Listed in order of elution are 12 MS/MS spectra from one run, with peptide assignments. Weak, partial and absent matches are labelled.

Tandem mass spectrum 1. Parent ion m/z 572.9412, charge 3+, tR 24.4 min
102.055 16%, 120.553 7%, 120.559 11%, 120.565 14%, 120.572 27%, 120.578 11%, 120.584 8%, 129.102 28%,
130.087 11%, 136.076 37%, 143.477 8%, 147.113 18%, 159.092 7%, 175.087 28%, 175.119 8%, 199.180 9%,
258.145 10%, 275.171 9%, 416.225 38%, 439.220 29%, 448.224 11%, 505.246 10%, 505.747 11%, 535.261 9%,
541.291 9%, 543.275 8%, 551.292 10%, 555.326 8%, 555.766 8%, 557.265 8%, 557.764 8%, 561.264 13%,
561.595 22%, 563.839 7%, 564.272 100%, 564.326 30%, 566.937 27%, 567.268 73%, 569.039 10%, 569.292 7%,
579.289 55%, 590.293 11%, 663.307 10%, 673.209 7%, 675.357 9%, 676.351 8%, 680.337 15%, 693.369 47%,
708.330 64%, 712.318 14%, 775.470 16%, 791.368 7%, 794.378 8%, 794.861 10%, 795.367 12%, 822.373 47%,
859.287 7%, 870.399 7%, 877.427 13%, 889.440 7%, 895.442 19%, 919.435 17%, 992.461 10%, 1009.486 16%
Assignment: RASTYENW(+15.99)ENRFK (prob. 0.90)
Chemical formula: C75H109N23O24 | Error: +0.1 ppm | Share of listed intensity explained: 58% | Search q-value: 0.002 | Taxon: Caenorhabditis elegans | Observed mass: 1715.802 Da | Residues the ladder does not order: R1-T4, N10-R11
Ions assigned: 102.055 immonium E | 129.102 y(1)-H2O | 130.087 y(1)-NH3 | 136.076 immonium Y | 147.113 y(1) | 159.092 immonium W | 416.225 b(4) | 439.220 y(6)-H2O++ | 448.224 y(6)++ | 505.246 y(7)++ | 505.747 y(7)++ isotope | 551.292 a(5) | 564.326 y(4) | 566.937 parent-H2O+++ | 567.268 parent-NH3+++ | 579.289 b(5) | 675.357 y(5)-H2O | 680.337 a(6) | 693.369 y(5) | 708.330 b(6) | 712.318 b(11)++ | 794.378 a(7) | 822.373 b(7) | 877.427 y(6)-H2O | 895.442 y(6) | 992.461 y(7)-NH3 | 1009.486 y(7)

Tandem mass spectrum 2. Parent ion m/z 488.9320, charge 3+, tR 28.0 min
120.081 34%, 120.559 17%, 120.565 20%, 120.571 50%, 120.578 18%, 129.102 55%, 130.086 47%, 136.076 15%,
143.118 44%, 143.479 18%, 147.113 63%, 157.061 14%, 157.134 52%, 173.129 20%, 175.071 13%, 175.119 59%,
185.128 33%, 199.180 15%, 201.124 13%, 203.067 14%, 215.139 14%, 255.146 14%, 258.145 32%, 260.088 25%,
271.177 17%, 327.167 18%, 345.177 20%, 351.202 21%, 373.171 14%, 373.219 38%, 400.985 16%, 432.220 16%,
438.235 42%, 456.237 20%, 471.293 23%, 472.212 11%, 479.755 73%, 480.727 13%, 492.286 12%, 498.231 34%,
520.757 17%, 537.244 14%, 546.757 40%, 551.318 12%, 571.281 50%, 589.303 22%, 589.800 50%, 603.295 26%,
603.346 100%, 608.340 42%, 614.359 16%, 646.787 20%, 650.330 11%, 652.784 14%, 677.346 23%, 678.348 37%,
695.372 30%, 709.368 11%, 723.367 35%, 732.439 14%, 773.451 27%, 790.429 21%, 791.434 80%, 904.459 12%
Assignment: QEE(-18.01)IRADNGPIIK (prob. 0.20); else QE(-18.01)EIRADNGPIIK (prob. 0.20); else something else (prob. 0.60)
The fragments leave the site open.
Observed mass: 1463.774 Da
Ions assigned under the best match: 129.102 y(1)-H2O | 130.086 y(1)-NH3 | 147.113 y(1) | 492.286 y(9)++ | 498.231 b(9)++ | 546.757 b(10)++ | 603.295 b(11)++ | 709.368 b(6)

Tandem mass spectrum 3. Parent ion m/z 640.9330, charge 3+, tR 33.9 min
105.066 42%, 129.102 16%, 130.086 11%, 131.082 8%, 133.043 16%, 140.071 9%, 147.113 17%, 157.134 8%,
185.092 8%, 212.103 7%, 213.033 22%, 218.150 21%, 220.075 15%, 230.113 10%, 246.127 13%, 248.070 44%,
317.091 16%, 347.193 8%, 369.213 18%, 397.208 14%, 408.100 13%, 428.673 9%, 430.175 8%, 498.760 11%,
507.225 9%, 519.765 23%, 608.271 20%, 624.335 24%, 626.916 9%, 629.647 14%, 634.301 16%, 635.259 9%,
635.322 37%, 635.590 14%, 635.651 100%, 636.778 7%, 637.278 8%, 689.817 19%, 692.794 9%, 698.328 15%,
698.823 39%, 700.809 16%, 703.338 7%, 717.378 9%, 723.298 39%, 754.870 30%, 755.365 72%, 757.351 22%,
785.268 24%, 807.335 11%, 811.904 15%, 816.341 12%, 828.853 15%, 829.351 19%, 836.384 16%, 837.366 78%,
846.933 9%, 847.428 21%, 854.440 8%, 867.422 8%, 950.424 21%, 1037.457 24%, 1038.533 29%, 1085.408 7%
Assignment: unassigned
Observed mass: 1919.777 Da

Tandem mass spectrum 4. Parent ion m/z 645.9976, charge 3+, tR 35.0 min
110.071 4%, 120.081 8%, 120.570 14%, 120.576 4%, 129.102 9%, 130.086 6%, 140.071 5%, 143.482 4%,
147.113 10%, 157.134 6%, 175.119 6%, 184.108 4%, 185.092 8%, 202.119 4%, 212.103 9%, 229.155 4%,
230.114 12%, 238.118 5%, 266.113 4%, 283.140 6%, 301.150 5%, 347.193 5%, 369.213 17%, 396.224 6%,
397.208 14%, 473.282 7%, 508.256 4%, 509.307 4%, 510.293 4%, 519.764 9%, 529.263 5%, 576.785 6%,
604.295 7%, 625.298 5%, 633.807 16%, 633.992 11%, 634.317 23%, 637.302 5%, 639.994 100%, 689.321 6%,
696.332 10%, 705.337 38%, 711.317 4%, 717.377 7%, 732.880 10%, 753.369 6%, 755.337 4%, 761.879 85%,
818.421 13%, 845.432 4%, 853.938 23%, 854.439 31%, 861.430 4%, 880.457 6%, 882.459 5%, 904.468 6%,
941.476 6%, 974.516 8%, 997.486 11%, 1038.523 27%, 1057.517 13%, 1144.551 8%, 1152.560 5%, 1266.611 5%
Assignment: QTAIIE(+14.02)NNPSHLEQAEK (prob. 0.90)
Chemical formula: C82H134N24O30 | Error: +0.6 ppm | Share of listed intensity explained: 72% | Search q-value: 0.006 | Taxon: Caenorhabditis elegans | Observed mass: 1934.971 Da | Residues the ladder does not order: E13-Q14, A15-E16
Ions assigned: 110.071 immonium H | 129.102 y(1)-H2O | 130.086 y(1)-NH3 | 147.113 y(1) | 185.092 internal PS | 202.119 a(2) | 212.103 b(2)-H2O | 230.114 b(2) | 283.140 b(3)-H2O | 301.150 b(3) | 347.193 y(3) | 396.224 b(4)-H2O | 397.208 b(4)-NH3 | 509.307 b(5)-H2O | 510.293 b(5)-NH3 | 519.764 y(9)++ | 576.785 y(10)++ | 604.295 y(5) | 625.298 y(11)-NH3++ | 633.807 y(11)++ | 639.994 parent-H2O+++ | 696.332 y(12)-H2O++ | 705.337 y(12)++ | 717.377 y(6) | 753.369 y(13)-NH3++ | 761.879 y(13)++ | 818.421 y(14)++ | 845.432 y(15)-NH3++ | 853.938 y(15)++ | 854.439 y(7) | 880.457 b(8)-H2O | 904.468 y(16)++ | 941.476 y(8) | 1038.523 y(9) | 1152.560 y(10) | 1266.611 y(11)

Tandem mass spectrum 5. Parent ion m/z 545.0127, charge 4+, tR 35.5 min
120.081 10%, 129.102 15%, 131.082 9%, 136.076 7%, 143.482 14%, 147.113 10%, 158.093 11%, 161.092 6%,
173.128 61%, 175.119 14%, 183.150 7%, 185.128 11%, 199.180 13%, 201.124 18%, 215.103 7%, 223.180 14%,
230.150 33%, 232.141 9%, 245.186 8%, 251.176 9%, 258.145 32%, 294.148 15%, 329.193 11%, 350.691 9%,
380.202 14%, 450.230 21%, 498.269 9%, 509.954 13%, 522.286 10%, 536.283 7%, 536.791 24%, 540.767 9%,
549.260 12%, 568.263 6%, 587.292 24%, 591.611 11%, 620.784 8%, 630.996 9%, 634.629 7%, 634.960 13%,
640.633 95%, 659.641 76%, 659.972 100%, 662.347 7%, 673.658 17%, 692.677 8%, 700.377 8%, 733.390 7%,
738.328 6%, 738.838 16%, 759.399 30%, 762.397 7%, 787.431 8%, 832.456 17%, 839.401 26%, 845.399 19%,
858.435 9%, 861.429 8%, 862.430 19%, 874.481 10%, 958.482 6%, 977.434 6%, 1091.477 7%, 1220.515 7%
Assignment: no confident match
Observed mass: 2176.022 Da

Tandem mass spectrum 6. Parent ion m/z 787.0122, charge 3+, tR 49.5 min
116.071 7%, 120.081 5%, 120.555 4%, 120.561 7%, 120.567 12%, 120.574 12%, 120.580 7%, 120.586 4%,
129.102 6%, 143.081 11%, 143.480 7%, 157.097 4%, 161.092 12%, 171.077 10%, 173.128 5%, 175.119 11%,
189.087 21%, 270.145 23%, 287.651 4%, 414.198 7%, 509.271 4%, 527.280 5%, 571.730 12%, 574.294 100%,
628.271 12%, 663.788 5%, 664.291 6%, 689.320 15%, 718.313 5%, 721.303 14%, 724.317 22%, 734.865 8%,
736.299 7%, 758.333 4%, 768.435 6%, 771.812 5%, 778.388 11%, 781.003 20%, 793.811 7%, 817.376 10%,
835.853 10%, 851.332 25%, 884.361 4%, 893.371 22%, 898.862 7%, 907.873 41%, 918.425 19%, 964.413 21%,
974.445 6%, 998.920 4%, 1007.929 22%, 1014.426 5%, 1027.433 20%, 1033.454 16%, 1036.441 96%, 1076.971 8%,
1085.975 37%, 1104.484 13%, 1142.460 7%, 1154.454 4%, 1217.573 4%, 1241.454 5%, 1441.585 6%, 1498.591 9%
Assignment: none found
Observed mass: 2358.015 Da

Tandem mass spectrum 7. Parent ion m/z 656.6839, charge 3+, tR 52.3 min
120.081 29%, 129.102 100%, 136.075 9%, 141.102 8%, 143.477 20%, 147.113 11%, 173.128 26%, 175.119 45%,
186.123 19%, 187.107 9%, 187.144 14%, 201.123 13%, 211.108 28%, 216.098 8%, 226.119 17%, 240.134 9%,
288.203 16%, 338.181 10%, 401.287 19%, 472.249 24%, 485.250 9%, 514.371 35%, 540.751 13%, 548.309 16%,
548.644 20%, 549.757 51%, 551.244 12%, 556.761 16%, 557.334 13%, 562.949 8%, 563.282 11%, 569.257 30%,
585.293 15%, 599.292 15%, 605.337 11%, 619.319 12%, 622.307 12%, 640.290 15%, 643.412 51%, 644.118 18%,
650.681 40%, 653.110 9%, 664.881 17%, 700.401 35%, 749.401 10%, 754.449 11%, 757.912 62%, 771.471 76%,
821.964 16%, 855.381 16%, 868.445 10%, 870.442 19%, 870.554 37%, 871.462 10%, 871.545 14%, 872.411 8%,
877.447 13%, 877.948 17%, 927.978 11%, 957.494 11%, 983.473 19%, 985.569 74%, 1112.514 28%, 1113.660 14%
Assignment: ID(-18.01)DKDASQKDVQELLLR (prob. 0.85); else IDD(-18.01)KDASQKDVQELLLR (prob. 0.05)
The fragments leave the site open.
Chemical formula: C84H142N24O30 | Error: -1.3 ppm | Share of listed intensity explained: 56% | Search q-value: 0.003 | Taxon: Caenorhabditis elegans | Observed mass: 1967.030 Da | Residues the ladder does not order: S7-Q8
Ions assigned under the best match: 175.119 y(1) | 211.108 b(2) | 216.098 internal SQ | 288.203 y(2) | 401.287 y(3) | 514.371 y(4) | 540.751 b(10)-H2O++ | 548.309 y(14)+++ | 548.644 y(14)+++ isotope | 549.757 b(10)++ | 551.244 b(5)-H2O | 557.334 y(9)++ | 569.257 b(5) | 599.292 b(11)++ | 640.290 b(6) | 643.412 y(5) | 650.681 parent-H2O+++ | 664.881 y(11)++ | 700.401 y(12)++ | 749.401 y(13)-NH3++ | 754.449 y(6)-NH3 | 757.912 y(13)++ | 771.471 y(6) | 821.964 y(14)++ | 855.381 b(8) | 927.978 y(16)++ | 983.473 b(9) | 985.569 y(8) | 1113.660 y(9)

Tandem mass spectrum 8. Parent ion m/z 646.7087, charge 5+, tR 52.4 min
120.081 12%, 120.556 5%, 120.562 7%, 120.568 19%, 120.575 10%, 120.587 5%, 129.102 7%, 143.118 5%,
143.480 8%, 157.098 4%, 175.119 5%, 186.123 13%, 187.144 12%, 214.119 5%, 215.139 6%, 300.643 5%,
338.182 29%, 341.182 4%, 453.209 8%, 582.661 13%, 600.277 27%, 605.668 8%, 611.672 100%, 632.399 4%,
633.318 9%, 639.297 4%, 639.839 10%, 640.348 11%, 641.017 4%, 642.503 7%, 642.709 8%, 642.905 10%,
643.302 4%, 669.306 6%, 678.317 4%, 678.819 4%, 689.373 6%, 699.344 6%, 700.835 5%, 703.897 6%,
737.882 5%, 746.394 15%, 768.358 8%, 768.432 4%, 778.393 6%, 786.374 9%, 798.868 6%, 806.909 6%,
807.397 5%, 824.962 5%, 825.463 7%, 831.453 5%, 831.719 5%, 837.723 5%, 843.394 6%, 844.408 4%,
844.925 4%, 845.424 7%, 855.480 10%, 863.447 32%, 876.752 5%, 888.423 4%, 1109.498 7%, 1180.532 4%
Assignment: AADDRNETGRPATPTMEADKTLTSVFDYR as its M+1 isotope (prob. 0.35); else AADDRN(+0.98)ETGRPATPTMEADKTLTSVFDYR (prob. 0.30); else something else (prob. 0.35)
The extra dalton could be deamidation or an isotope peak.
Observed mass: 3228.507 Da (M+1 peak)
Ions assigned under the best match: 120.081 immonium F | 175.119 y(1) | 300.643 y(4)++ | 338.182 y(2) | 453.209 y(3) | 600.277 y(4) | 642.905 parent-H2O^5 | 669.306 b(13)-H2O++ | 678.317 b(13)++ | 678.819 b(13)++ isotope | 699.344 y(5) | 786.374 y(6)

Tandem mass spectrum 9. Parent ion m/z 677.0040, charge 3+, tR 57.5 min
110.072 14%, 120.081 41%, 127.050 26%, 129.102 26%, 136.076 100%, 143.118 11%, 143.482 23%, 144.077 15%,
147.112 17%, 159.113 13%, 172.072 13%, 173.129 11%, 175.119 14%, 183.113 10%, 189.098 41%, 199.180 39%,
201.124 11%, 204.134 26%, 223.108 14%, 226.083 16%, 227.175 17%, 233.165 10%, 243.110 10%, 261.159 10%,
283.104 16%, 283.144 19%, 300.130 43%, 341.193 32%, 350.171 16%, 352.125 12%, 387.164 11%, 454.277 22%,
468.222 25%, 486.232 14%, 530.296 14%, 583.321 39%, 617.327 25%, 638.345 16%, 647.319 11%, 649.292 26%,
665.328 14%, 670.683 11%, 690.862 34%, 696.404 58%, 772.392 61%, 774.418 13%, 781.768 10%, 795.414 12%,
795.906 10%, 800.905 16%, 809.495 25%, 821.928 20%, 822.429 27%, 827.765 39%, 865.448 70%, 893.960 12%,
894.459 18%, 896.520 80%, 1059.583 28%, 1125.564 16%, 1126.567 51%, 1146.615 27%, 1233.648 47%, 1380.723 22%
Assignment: (+57.02)-NQSVYFSSYSLLELHGK (prob. 0.85); else something else (prob. 0.15)
Chemical formula: C92H137N23O29 | Error: -2.5 ppm | Share of listed intensity explained: 71% | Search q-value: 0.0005 | Taxon: Caenorhabditis elegans | Observed mass: 2027.990 Da | Residues the ladder does not order: none
Ions assigned: 110.072 immonium H | 120.081 immonium F | 129.102 y(1)-H2O | 136.076 immonium Y | 144.077 a(1) | 147.112 y(1) | 172.072 b(1) | 173.129 internal SL-CO | 183.113 internal SL-H2O | 199.180 internal LL-CO | 201.124 internal SL | 204.134 y(2) | 227.175 internal LL | 283.104 b(2)-NH3 | 300.130 b(2) | 341.193 y(3) | 350.171 internal SVY | 387.164 b(3) | 454.277 y(4) | 468.222 b(4)-H2O | 486.232 b(4) | 530.296 y(9)++ | 583.321 y(5) | 617.327 y(11)++ | 649.292 b(5) | 690.862 y(12)++ | 696.404 y(6) | 772.392 y(13)++ | 809.495 y(7) | 821.928 y(14)++ | 822.429 y(14)++ isotope | 865.448 y(15)++ | 896.520 y(8) | 1059.583 y(9) | 1146.615 y(10) | 1233.648 y(11) | 1380.723 y(12)

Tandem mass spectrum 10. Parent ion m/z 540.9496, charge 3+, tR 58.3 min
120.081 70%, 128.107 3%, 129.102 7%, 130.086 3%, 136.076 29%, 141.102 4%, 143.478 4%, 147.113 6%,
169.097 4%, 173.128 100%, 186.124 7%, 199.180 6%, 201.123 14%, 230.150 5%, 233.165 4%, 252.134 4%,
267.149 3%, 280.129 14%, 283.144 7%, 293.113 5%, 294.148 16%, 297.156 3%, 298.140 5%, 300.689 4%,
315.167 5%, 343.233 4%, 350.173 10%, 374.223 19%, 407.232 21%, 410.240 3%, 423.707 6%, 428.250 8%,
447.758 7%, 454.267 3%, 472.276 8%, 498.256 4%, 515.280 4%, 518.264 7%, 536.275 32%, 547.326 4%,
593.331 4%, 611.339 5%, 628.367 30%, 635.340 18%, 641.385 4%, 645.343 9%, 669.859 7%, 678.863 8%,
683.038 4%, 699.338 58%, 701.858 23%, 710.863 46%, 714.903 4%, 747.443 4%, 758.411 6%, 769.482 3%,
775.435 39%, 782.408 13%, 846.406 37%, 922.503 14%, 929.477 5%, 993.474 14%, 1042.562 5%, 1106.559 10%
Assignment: SIEK(+57.02)LFFYEIM(+15.99)K (prob. 0.55); else SIE(+57.02)KLFFYEIM(+15.99)K (prob. 0.20); else something else (prob. 0.25)
The fragments leave the site open.
Observed mass: 1619.827 Da
Ions assigned under the best match: 120.081 immonium F | 129.102 y(1)-H2O | 130.086 y(1)-NH3 | 136.076 immonium Y | 147.113 y(1) | 173.128 a(2) | 201.123 b(2) | 230.150 y(2)-CH4SO | 293.113 internal YE | 294.148 y(2) | 297.156 internal EK(+57.02)-H2O | 315.167 internal EK(+57.02) | 343.233 y(3)-CH4SO | 350.173 y(5)++ | 407.232 y(3) | 410.240 internal IEK(+57.02)-H2O | 423.707 y(6)++ | 428.250 internal IEK(+57.02) | 472.276 y(4)-CH4SO | 498.256 b(4)-NH3 | 515.280 b(4) | 518.264 y(4)-H2O | 536.275 y(4) | 611.339 b(5)-NH3 | 628.367 b(5) | 635.340 y(5)-CH4SO | 678.863 y(10)-CH4SO++ | 699.338 y(5) | 701.858 y(10)-H2O++ | 710.863 y(10)++ | 747.443 a(6) | 758.411 b(6)-NH3 | 775.435 b(6) | 782.408 y(6)-CH4SO | 846.406 y(6) | 922.503 b(7) | 929.477 y(7)-CH4SO | 993.474 y(7) | 1042.562 y(8)-CH4SO | 1106.559 y(8)

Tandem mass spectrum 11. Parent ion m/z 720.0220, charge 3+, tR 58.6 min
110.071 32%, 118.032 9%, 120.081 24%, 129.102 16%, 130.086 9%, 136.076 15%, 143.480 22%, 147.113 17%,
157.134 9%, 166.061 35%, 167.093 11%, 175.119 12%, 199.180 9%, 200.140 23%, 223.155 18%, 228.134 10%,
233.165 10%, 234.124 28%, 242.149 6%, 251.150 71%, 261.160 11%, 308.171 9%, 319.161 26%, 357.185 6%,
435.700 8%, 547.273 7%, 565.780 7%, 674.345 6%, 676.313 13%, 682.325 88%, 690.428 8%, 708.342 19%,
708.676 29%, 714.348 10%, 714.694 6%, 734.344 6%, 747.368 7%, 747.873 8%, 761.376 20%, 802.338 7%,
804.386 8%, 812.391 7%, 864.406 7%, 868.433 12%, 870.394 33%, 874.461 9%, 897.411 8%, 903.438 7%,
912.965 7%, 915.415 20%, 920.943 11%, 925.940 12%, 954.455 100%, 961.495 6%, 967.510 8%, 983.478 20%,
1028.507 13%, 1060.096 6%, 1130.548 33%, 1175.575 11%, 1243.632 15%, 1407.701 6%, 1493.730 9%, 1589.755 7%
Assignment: no reliable match
Observed mass: 2157.044 Da

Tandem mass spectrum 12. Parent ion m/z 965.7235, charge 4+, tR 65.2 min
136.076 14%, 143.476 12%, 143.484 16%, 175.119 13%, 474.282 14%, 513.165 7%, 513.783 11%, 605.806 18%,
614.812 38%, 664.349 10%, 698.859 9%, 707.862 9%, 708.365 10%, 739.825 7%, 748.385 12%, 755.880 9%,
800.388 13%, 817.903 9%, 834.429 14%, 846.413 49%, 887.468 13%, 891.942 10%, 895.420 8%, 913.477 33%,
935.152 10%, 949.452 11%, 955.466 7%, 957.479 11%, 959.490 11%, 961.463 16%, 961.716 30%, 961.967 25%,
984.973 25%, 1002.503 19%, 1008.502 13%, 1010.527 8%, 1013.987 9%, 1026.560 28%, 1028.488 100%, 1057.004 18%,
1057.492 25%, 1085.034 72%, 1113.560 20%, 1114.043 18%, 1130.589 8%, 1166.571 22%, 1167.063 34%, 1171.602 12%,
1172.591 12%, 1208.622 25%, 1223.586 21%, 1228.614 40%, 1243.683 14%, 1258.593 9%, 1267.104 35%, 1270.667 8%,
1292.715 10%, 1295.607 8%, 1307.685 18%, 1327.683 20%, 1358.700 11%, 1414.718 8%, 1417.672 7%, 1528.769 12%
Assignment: ATDLRAD(+57.02)LLSDVSNYISADDTAHDLKDANIDWLR (prob. 0.30); else ATD(+57.02)LRADLLSDVSNYISADDTAHDLKDANIDWLR (prob. 0.30); else something else (prob. 0.40)
The fragments leave the site open.
Observed mass: 3858.865 Da
Ions assigned under the best match: 136.076 immonium Y | 175.119 y(1) | 474.282 y(3) | 513.783 b(9)++ | 605.806 b(11)-H2O++ | 614.812 b(11)++ | 664.349 b(12)++ | 698.859 b(13)-H2O++ | 707.862 b(13)++ | 708.365 b(13)++ isotope | 748.385 y(12)++ | 755.880 b(14)-H2O++ | 800.388 b(7) | 834.429 y(14)++ | 846.413 b(15)++ | 887.468 y(7) | 891.942 y(15)++ | 913.477 b(8) | 949.452 y(16)++ | 961.463 parent-NH3++++ | 961.716 parent-NH3++++ isotope | 961.967 parent-NH3++++ 2nd isotope | 984.973 y(17)++ | 1002.503 y(8) | 1026.560 b(9) | 1028.488 y(18)++ | 1085.034 y(19)++ | 1113.560 y(9)-NH3 | 1130.589 y(9) | 1166.571 y(20)++ | 1167.063 y(20)++ isotope | 1223.586 y(21)++ | 1228.614 b(11) | 1243.683 y(10) | 1258.593 y(22)-NH3++ | 1267.104 y(22)++ | 1327.683 b(12) | 1358.700 y(11) | 1414.718 b(13) | 1417.672 y(25)++ | 1528.769 b(14)

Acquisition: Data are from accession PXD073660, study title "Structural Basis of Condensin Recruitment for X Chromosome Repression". Organism: Caenorhabditis elegans. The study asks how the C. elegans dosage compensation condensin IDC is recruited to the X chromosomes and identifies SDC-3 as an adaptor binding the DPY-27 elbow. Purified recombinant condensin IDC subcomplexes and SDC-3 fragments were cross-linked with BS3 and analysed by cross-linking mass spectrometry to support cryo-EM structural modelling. Sample details: treatment: BS3 cross-linking; dose: 0.5 mM BS3; extract: in-gel trypsin digest of cross-linked bands. Digestion was done with trypsin. Instrument for these spectra: Orbitrap Ascend.